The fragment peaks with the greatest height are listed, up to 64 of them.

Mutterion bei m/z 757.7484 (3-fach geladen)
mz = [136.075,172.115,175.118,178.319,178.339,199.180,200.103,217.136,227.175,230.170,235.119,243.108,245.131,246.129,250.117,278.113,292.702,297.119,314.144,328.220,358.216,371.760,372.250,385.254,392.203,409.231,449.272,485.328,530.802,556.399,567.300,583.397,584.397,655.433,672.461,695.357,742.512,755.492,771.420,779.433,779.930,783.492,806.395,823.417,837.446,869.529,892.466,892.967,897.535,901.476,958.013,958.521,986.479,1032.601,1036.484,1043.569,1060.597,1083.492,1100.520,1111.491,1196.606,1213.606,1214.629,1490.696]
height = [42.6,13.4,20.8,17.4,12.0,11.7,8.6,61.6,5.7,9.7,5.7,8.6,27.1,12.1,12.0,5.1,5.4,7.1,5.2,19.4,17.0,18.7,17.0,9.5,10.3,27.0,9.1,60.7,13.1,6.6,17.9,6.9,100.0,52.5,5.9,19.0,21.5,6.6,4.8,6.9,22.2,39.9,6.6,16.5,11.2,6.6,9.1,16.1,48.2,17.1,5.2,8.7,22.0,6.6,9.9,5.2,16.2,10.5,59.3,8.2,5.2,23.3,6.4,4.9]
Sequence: MILIQDGSQNTNVDK(tmt)PLR
Conf.: fairly confident
Formula: C94[13C]4H168N27[15N]O31S
Monoisotopic mass: 2270.2256 Da
Precursor mass error: -1.0 ppm
Source protein: Far upstream element-binding protein 2 (KHSRP, Q92945)
Species: Homo sapiens
Residues whose order the peaks leave open: M1-I2, I4-D6, G7-D14, P16-L17
Assignments: {"y1": 175.118, "a2": 217.136, "intact tag": 230.170, "b2": 245.131, "b3": 358.216, "y4++": 371.760, "y3": 385.254, "y4": 742.512, "y12++": 779.433, "y14-NH3++": 892.466, "y14-NH3++ isotope": 892.967}

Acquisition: Source organism: Homo sapiens. Experimental condition: material: cultured cells. Enzymatic digestion was performed using trypsin. The fragmentation method was HCD, and the measurements were made on Orbitrap Fusion Lumos.